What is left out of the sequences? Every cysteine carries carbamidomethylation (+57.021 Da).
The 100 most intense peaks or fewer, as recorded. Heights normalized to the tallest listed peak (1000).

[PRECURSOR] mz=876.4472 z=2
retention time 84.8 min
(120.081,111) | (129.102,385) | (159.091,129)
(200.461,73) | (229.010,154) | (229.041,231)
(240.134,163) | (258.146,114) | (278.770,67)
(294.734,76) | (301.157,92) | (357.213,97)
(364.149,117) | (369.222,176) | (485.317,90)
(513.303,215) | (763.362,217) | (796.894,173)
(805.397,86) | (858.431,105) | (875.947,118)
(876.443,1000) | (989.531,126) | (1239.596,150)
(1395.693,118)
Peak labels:
763.362	y6
1239.596	y10
1395.693	y12 +GV
258.146	b2 +KE
357.213	b3 +V
513.303	b5 +GV
805.397	b7 +YE
989.531	b9 +AL
240.134	b2-H2O
858.431	b8-H2O
876.443	parent^2+
364.149	internal-YEA
159.091	imm. W
Sequence: KEVGVYEALKDDSWL (prob. 0.90)
Modifications: none
Elemental formula: C80H122N18O26
Calculated mass: 1750.8778 Da
Share of listed intensity explained: 60%
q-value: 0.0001
Source protein: Malate dehydrogenase, cytoplasmic (MDH1, P40925)
Protein positions: 205-219
Taxon: Homo sapiens

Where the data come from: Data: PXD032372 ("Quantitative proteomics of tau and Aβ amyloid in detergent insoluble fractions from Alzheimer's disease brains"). The sample was obtained from Homo sapiens. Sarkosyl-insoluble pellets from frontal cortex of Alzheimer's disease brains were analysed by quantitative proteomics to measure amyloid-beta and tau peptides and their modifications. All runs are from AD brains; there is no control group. The sample: material: frontal cortex; clinical group: Alzheimer's disease. Proteins were proteolysed with Lys-N. MS instrument: Orbitrap Eclipse | fragmentation: HCD.